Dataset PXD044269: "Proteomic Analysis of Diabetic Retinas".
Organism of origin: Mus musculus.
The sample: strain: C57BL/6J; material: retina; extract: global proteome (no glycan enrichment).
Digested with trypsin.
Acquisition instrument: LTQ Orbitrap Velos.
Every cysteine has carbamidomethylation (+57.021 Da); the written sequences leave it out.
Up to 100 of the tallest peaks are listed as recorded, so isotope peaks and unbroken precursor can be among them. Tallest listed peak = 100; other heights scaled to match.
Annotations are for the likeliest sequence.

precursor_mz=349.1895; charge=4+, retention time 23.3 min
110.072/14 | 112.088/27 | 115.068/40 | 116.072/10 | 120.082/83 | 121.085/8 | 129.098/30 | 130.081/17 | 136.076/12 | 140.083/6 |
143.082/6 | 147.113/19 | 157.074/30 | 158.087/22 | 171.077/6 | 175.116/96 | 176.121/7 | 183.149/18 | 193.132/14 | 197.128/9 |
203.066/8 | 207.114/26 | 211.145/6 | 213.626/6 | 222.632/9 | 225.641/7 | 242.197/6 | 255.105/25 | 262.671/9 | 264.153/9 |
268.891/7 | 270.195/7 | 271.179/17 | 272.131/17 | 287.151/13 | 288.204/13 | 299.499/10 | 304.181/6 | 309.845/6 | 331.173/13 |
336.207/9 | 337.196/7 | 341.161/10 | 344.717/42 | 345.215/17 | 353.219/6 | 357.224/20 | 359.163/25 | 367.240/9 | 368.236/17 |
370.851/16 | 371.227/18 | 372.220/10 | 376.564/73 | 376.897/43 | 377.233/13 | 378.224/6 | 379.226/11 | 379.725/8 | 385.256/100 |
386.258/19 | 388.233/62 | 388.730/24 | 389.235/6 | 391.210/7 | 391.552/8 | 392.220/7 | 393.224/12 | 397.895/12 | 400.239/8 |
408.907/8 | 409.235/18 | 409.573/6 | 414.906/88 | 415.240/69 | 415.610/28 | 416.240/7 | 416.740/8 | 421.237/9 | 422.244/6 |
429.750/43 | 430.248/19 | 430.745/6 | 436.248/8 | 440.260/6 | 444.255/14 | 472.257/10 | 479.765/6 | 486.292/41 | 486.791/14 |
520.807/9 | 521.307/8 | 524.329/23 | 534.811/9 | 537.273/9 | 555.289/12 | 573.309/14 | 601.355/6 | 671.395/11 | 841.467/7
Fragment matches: y(1)+ +R (175.116), y(2)+ +I (288.204), y(3)+ +P (385.256), y(3)++ (193.132), y(4)++ +R (271.179), y(5)++ +F (344.717), y(6)++ +S (388.233), y(9)+++ +RLM(ox) (397.895), y(10)+++ +D (436.248), b(2)+ +SD (203.066), b(3)+ +R (359.163), b(4)+ +L (472.257), y(2)-H2O+ (270.195), y(3)-NH3+ (368.236), y(4)-NH3+ (524.329), y(4)-NH3++ (262.671), y(5)-NH3+ (671.395), y(5)-NH3++ (336.207), y(6)-H2O++ (379.226), b(3)-H2O+ (341.161), b(5)-CH4SO+ (555.289), a(3)+ (331.173), a(4)+ (444.255), int SFR (391.210), imm. R-NH3 (112.088), imm. F (120.082), imm. F iso1 (121.085), y(1)+ iso1 (176.121), y(5)++ iso1 (345.215), y(6)-H2O++ iso1 (379.725), y(3)+ iso1 (386.258)
Peptide candidates:
  SDRLM(ox)SFRPIR	high
PTMs: oxidation on M5 | Molecular formula: C59H100N20O17S | Theoretical neutral mass: 1392.7296 Da | Mass error: -0.5 ppm | Source protein: Beta-crystallin B1 (Crybb1, Q9WVJ5) | Position in protein: 131-141 | Protein's organism: Mus musculus | Observed mass: 1392.729 Da | Residues whose order the peaks leave open: none